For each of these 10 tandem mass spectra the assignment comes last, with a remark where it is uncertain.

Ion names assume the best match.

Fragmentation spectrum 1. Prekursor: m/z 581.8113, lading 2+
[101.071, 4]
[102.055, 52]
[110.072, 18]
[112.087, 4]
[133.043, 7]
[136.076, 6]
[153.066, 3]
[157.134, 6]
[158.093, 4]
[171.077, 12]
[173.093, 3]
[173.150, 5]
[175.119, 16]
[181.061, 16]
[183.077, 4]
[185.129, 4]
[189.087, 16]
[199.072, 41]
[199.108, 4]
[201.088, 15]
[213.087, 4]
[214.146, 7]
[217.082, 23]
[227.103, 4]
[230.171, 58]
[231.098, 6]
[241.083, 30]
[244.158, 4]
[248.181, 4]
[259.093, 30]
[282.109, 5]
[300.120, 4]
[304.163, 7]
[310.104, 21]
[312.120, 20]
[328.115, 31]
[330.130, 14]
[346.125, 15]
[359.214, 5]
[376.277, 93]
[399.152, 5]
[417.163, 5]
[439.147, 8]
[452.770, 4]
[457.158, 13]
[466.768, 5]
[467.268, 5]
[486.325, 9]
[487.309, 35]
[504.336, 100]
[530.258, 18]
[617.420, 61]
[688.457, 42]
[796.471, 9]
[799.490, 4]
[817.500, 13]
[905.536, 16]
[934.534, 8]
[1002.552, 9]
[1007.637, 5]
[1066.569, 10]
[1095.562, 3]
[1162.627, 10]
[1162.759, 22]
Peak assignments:
- y1, 376.277
- y2, 504.336
- y3, 617.420
- y4, 688.457
- y5, 817.500
- b2, 217.082
- b3, 346.125
- y2-H2O, 486.325
- y2-NH3, 487.309
- y5-H2O, 799.490
- b2-H2O, 199.072
- b3-H2O, 328.115
- b4-H2O, 457.158
- a1, 102.055
- a2, 189.087
- int. AL-CO, 157.134
- int. EA-CO, 173.093
- int. EA-H2O, 183.077
- int. AL, 185.129
- int. EA, 201.088
- int. EE-CO, 231.098
- int. EE-H2O, 241.083
- int. EE, 259.093
- int. EEA-H2O, 312.120
- int. EEA, 330.130
- int. SEEA, 417.163
- immonium Q, 101.071
- tag ion, 230.171
Likeliest peptide: ESEEALQK[TMT6plex]
Assignment confidence: secure

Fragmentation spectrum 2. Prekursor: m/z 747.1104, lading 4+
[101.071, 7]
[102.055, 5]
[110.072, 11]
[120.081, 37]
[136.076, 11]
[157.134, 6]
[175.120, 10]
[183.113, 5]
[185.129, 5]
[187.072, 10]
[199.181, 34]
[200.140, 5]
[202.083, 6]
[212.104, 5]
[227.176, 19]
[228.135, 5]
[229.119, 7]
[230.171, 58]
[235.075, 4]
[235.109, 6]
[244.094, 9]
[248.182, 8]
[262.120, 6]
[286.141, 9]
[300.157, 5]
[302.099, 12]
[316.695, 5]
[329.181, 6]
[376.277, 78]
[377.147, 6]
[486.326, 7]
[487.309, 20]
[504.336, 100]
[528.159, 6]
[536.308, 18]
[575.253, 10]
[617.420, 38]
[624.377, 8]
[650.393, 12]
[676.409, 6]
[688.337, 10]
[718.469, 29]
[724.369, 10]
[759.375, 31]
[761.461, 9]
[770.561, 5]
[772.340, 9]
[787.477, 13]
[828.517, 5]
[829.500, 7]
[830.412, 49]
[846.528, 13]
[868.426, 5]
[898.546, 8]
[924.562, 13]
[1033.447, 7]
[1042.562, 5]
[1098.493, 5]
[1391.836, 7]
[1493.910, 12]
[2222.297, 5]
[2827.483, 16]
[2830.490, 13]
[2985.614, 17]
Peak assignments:
- y1, 376.277
- y2, 504.336
- y3, 617.420
- y4, 718.469
- y5, 846.528
- b2, 227.176
- b7, 772.340
- b9, 1033.447
- y2-H2O, 486.326
- y2-NH3, 487.309
- y5-H2O, 828.517
- y5-NH3, 829.500
- a2, 199.181
- int. AL-CO, 157.134
- int. AL, 185.129
- int. GE, 187.072
- int. NL-CO, 200.140
- int. SN, 202.083
- int. NL, 228.135
- int. LD, 229.119
- int. SM[Oxidation], 235.075
- int. GDA, 244.094
- int. FN, 262.120
- int. LGD, 286.141
- int. DAL, 300.157
- int. EDG, 302.099
- int. DFN, 377.147
- immonium Q, 101.071
- immonium E, 102.055
- immonium F, 120.081
- tag ion, 230.171
Likeliest peptide: LLEDGEDFNLGDALDSSNSM[Oxidation]QTIQK[TMT6plex]
Assignment confidence: probable

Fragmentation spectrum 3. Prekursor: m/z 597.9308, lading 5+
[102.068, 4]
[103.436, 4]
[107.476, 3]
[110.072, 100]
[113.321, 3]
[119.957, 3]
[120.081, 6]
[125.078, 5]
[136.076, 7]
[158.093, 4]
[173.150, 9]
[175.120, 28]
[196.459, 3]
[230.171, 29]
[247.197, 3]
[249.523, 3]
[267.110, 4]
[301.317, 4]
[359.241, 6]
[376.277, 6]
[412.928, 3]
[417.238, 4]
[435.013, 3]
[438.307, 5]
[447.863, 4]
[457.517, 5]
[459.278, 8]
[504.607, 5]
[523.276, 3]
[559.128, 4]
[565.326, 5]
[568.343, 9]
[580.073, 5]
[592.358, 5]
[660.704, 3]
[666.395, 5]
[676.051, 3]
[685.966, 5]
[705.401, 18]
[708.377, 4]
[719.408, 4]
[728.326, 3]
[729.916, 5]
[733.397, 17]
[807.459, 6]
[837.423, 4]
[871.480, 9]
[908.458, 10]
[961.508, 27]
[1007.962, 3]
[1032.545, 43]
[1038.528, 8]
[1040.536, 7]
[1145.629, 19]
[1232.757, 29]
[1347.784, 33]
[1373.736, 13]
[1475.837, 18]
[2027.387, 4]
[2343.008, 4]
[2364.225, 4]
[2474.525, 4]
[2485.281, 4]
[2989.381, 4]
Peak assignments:
- y1, 175.120
- y7, 719.408
- y10, 1232.757
- y11, 1347.784
- y12, 1475.837
- y14^2, 871.480
- b2, 459.278
- b4, 733.397
- b6, 961.508
- b7, 1032.545
- b8, 1145.629
- b10, 1373.736
- y1-NH3, 158.093
- y12-NH3^2, 729.916
- a3, 568.343
- a4, 705.401
- int. EH, 267.110
- immonium H, 110.072
- tag ion, 230.171
Likeliest peptide: [TMT6plex]-TQHHVEALVEHQN[Deamidated]GK[TMT6plex]VVVSASTR
Assignment confidence: secure

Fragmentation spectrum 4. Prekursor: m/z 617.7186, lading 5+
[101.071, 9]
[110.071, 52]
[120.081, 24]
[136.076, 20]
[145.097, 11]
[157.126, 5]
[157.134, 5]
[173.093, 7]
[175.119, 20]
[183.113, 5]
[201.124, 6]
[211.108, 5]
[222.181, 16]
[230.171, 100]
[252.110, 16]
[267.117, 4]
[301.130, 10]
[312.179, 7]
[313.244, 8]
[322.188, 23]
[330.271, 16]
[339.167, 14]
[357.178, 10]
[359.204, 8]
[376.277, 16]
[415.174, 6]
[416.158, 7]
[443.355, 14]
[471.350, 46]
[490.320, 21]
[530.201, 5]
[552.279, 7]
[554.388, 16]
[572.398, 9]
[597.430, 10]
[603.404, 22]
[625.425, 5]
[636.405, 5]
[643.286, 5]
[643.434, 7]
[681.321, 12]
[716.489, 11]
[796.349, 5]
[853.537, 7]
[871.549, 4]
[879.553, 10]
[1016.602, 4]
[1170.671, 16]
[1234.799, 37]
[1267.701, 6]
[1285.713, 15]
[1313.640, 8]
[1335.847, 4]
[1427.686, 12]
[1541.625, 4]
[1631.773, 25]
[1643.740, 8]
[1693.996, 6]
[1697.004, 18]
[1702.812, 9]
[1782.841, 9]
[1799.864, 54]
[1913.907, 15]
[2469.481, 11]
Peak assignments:
- y1, 175.119
- y2, 322.188
- y4, 552.279
- y5, 681.321
- y6, 796.349
- y8, 1313.640
- y9, 1427.686
- y11, 1631.773
- y12, 1702.812
- y13, 1799.864
- y14, 1913.907
- b2, 471.350
- b3, 572.398
- b4, 643.434
- b6, 871.549
- b9, 1285.713
- y13-NH3, 1782.841
- b3-H2O, 554.388
- b4-H2O, 625.425
- b6-H2O, 853.537
- b7-H2O, 1016.602
- b9-H2O, 1267.701
- a1, 330.271
- a2, 443.355
- int. TA-CO, 145.097
- int. TA, 173.093
- int. HN, 252.110
- int. YH, 301.130
- int. YHN, 415.174
- int. DYH, 416.158
- int. DYHN, 530.201
- immonium H, 110.071
- immonium F, 120.081
- immonium Y, 136.076
- tag ion, 230.171
Likeliest peptide: [TMT6plex]-KLTALDYHNPAGFNC[Carbamidomethyl]K[TMT6plex]DETEFR
Assignment confidence: probable
Competing matches: K[TMT6plex]LTALDYHNPAGFNC[Carbamidomethyl]K[TMT6plex]DETEFR - outside chance
Positional isomers that this scan does not fully resolve.

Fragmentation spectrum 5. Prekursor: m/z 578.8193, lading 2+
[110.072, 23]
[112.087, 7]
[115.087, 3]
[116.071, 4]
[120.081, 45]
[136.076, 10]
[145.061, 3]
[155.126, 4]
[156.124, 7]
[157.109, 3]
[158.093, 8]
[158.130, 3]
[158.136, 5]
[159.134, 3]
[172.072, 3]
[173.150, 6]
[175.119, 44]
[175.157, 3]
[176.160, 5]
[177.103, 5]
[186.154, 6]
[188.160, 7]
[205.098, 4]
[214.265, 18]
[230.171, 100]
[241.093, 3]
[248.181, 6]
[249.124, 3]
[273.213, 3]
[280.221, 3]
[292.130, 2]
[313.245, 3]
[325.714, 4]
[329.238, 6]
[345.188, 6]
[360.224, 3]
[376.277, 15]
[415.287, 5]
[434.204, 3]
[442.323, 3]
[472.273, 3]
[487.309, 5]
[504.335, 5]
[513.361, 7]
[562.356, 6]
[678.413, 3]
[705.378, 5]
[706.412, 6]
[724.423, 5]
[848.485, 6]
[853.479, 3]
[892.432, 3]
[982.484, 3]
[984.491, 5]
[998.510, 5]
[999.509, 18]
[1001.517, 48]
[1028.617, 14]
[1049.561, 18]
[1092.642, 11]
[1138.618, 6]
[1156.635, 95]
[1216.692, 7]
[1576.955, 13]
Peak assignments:
- y1, 175.119
- b2, 145.061
- b3, 292.130
- b5, 706.412
- b6, 853.479
- y1-H2O, 157.109
- y1-NH3, 158.093
- y3-NH3, 434.204
- y5-NH3, 848.485
- a5, 678.413
- precursor, 1156.635
- immonium R-NH3, 112.087
- immonium F, 120.081
- tag ion, 230.171
Likeliest peptide: SGFGK[TMT6plex]FER
Assignment confidence: favoured

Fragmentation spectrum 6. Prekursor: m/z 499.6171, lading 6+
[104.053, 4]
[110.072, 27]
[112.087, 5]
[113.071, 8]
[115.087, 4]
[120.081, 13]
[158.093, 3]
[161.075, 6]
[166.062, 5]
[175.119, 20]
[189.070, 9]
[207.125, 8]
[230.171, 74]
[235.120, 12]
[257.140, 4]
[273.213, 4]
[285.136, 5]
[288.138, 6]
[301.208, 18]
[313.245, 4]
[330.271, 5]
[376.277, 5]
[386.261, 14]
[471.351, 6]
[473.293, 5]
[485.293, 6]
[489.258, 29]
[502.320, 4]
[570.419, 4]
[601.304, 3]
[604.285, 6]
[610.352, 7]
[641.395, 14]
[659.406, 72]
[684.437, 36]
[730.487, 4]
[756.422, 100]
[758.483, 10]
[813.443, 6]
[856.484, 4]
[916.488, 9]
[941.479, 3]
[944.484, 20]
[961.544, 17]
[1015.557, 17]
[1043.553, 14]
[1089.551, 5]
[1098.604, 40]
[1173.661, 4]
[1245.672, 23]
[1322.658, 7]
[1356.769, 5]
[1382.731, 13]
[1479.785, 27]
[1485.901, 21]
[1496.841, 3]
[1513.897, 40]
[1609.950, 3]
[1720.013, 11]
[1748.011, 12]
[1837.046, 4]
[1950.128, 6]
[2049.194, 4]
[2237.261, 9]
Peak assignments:
- y1, 175.119
- y3, 489.258
- y4, 604.285
- y5, 961.544
- y6, 1098.604
- y7, 1245.672
- y8, 1382.731
- y9, 1479.785
- y10, 1837.046
- y11, 1950.128
- y12, 2049.194
- y14, 2237.261
- b1, 301.208
- b3, 485.293
- b4, 641.395
- b5, 756.422
- b6, 813.443
- b7, 944.484
- b8, 1043.553
- b10, 1513.897
- b12, 1748.011
- y1-NH3, 158.093
- a1, 273.213
- a7, 916.488
- a8, 1015.557
- a10, 1485.901
- a12, 1720.013
- precursor^2, 1496.841
- int. GM-CO, 161.075
- int. GM, 189.070
- int. PH-CO, 207.125
- int. PH, 235.120
- int. HF-CO, 257.140
- int. HF, 285.136
- int. GMV, 288.138
- int. LK[TMT6plex], 471.351
- int. K[TMT6plex]D, 473.293
- int. VLK[TMT6plex], 570.419
- int. HK[TMT6plex]D, 610.352
- immonium M, 104.053
- immonium H, 110.072
- immonium R-NH3, 112.087
- immonium F, 120.081
- tag ion, 230.171
Likeliest peptide: [TMT6plex]-APSRN[Deamidated]GMVLK[TMT6plex]PHFHK[TMT6plex]DWQR
Assignment confidence: secure

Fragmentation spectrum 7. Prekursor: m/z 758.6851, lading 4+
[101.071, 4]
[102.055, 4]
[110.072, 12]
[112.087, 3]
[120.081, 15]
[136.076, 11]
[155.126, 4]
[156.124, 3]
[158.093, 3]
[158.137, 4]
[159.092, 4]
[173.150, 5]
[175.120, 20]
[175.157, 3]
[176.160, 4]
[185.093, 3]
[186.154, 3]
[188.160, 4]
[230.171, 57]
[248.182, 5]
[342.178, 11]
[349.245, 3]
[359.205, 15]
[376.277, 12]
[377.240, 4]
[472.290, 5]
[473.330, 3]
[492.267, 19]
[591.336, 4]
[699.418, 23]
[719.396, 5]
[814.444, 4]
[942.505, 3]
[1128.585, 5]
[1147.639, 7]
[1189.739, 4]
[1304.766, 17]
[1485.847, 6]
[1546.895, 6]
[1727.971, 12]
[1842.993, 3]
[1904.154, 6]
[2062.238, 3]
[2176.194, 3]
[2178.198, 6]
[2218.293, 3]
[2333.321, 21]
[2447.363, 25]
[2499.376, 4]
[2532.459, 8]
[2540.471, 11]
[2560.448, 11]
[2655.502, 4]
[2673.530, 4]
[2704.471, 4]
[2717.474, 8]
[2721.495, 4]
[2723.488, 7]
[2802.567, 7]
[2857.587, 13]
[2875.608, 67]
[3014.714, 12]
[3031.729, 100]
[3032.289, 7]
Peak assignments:
- y1, 175.120
- y3, 359.205
- y4, 472.290
- y6, 699.418
- y7, 814.444
- y8, 942.505
- y9, 1128.585
- y10, 1485.847
- y12, 1727.971
- y13, 1842.993
- y17, 2540.471
- y18, 2655.502
- b1, 377.240
- b2, 492.267
- b3, 591.336
- b4, 719.396
- b6, 1189.739
- b7, 1304.766
- b9, 1546.895
- b10, 1904.154
- b12, 2218.293
- b13, 2333.321
- b14, 2447.363
- b15, 2560.448
- b16, 2673.530
- y1-NH3, 158.093
- y3-NH3, 342.178
- a1, 349.245
- a15, 2532.459
- precursor, 3031.729
- int. PS, 185.093
- immonium Q, 101.071
- immonium E, 102.055
- immonium R-NH3, 112.087
- immonium F, 120.081
- immonium W, 159.092
- tag ion, 230.171
Likeliest peptide: [TMT6plex]-FDVQLK[TMT6plex]DLEK[TMT6plex]WQN[Deamidated]NLLPSR
Assignment confidence: secure

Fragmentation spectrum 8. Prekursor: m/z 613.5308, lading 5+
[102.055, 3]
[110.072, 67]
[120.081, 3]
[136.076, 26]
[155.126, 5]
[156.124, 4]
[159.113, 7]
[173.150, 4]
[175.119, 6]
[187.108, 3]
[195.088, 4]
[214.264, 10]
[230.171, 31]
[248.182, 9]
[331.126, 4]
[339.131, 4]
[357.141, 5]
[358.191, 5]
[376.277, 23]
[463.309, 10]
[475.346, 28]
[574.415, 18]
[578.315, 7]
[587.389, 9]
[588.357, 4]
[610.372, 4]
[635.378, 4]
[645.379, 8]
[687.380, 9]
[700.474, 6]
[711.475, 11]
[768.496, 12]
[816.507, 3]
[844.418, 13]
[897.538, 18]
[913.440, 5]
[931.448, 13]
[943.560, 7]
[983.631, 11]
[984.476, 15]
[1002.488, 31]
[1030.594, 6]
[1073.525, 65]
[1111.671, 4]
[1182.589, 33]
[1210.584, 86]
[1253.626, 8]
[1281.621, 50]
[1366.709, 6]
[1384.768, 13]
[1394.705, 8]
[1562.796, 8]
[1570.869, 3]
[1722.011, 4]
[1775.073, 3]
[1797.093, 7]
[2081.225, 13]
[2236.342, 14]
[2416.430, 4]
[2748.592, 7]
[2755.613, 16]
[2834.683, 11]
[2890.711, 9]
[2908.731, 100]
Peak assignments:
- y1, 376.277
- y2, 475.346
- y3, 574.415
- y4, 711.475
- y5, 768.496
- y6, 897.538
- y8, 1111.671
- y10^2, 635.378
- y11, 1384.768
- y13, 1570.869
- b3, 578.315
- b4^2, 358.191
- b5, 844.418
- b6, 931.448
- b7, 1002.488
- b8, 1073.525
- b9, 1210.584
- b10, 1281.621
- b11, 1394.705
- b6-H2O, 913.440
- b7-H2O, 984.476
- b13-H2O, 1562.796
- a9, 1182.589
- a10, 1253.626
- a11, 1366.709
- int. VS-CO, 159.113
- int. VS, 187.108
- int. GH, 195.088
- immonium E, 102.055
- immonium H, 110.072
- immonium F, 120.081
- tag ion, 230.171
Likeliest peptide: [TMT6plex]-FNSHESAAHAIVSVN[Deamidated]GTTIEGHVVK[TMT6plex]
Assignment confidence: probable

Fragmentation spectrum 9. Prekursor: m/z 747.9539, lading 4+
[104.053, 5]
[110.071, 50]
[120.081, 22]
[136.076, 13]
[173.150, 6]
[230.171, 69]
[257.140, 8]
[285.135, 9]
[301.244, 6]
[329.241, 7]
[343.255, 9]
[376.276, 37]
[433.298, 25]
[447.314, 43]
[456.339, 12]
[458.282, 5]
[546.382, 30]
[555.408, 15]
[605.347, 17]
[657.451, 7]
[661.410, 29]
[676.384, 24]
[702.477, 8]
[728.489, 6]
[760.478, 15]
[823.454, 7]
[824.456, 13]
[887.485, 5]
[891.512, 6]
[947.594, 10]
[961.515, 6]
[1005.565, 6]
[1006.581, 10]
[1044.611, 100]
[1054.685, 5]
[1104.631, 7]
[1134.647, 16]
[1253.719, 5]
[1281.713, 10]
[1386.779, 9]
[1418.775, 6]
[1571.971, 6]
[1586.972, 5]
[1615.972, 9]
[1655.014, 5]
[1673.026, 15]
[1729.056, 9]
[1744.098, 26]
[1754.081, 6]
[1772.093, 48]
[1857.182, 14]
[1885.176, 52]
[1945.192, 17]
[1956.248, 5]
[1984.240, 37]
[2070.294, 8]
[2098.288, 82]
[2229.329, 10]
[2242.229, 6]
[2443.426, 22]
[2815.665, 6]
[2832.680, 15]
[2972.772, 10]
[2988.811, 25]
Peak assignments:
- y1, 376.276
- y2, 447.314
- y3, 546.382
- y4, 661.410
- y5, 760.478
- y6, 891.512
- y7, 1005.565
- y8, 1104.631
- y14, 1945.192
- b1, 329.241
- b2, 458.282
- b6, 1044.611
- b9, 1571.971
- b10, 1673.026
- b11, 1772.093
- b12, 1885.176
- b13, 1984.240
- b14, 2098.288
- b15, 2229.329
- b17, 2443.426
- b10-H2O, 1655.014
- b11-H2O, 1754.081
- a1, 301.244
- a11, 1744.098
- a12, 1857.182
- a13, 1956.248
- a14, 2070.294
- precursor, 2988.811
- immonium M, 104.053
- tag ion, 230.171
Likeliest peptide: [TMT6plex]-VEGK[TMT6plex]GN[Deamidated]GIK[TMT6plex]TVIVNMVDVAK[TMT6plex]
Assignment confidence: secure

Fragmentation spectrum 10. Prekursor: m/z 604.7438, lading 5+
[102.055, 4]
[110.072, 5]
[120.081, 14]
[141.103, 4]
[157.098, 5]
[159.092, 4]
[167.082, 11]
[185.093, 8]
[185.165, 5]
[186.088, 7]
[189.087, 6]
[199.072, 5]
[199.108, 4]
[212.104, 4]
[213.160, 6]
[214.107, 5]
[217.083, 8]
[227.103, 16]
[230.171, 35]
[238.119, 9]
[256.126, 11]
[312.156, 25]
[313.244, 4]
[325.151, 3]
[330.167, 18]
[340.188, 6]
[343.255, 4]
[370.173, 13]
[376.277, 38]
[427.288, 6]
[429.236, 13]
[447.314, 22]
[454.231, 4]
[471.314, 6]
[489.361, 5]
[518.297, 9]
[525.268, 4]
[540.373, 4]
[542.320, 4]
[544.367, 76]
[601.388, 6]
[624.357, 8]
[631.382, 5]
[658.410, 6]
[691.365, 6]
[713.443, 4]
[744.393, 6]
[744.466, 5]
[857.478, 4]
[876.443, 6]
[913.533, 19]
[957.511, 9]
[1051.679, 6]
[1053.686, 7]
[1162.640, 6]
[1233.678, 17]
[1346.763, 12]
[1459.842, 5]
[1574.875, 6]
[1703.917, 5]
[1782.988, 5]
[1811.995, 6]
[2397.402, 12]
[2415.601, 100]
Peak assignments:
- y1, 376.277
- y2, 447.314
- y3, 544.367
- y4, 658.410
- y7, 913.533
- b2, 217.083
- b3, 330.167
- b4, 429.236
- b5, 542.320
- b2-H2O, 199.072
- b3-H2O, 312.156
- a2, 189.087
- int. PEL, 340.188
- int. PSAN, 370.173
- int. PELN, 454.231
- int. PELNA, 525.268
- int. LC[Carbamidomethyl]K[TMT6plex], 631.382
- int. C[Carbamidomethyl]K[TMT6plex]PE, 744.393
- int. LLC[Carbamidomethyl]K[TMT6plex], 744.466
- immonium E, 102.055
- tag ion, 230.171
Likeliest peptide: DTIVLLC[Carbamidomethyl]K[TMT6plex]PEPELNAAIPSANPAK[TMT6plex]
Assignment confidence: probable

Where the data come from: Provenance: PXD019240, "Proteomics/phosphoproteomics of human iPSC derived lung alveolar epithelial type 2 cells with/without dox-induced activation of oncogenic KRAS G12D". Species of origin: Homo sapiens. The enzyme used for digestion was trypsin. Acquisition instrument: Q Exactive HF-X. Multiply charged fragments may be listed at their singly charged m/z, since the data were charge-deconvoluted.